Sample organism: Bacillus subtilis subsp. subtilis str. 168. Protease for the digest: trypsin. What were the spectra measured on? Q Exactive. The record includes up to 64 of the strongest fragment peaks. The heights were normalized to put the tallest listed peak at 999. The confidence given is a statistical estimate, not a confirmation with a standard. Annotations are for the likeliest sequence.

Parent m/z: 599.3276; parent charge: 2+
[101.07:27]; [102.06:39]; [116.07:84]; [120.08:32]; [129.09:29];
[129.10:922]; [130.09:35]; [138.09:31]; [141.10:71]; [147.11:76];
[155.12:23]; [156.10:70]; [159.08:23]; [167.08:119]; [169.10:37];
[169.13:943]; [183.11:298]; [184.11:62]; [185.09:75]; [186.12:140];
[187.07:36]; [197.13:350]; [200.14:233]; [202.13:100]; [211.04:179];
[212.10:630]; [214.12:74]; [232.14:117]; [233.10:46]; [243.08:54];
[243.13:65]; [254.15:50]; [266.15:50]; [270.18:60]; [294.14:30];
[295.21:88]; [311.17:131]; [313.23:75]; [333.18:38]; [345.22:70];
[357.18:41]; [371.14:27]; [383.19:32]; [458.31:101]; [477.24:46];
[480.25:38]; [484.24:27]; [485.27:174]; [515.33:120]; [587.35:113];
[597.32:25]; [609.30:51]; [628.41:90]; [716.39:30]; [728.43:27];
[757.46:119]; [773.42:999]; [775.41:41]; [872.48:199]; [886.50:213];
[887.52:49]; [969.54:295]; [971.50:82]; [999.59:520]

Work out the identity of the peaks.
m/z 102.06: a1+
m/z 232.14: y2+
m/z 254.15: internal PVG
m/z 345.22: y3+
m/z 383.19: internal PVGE
m/z 458.31: y4+
m/z 485.27: y9++
m/z 587.35: y5+
m/z 716.39: y6+
m/z 773.42: y7+
m/z 872.48: y8+
m/z 969.54: y9+

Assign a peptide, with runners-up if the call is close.
EVPVGEELIGR
How sure: 99%
Other contenders: nothing close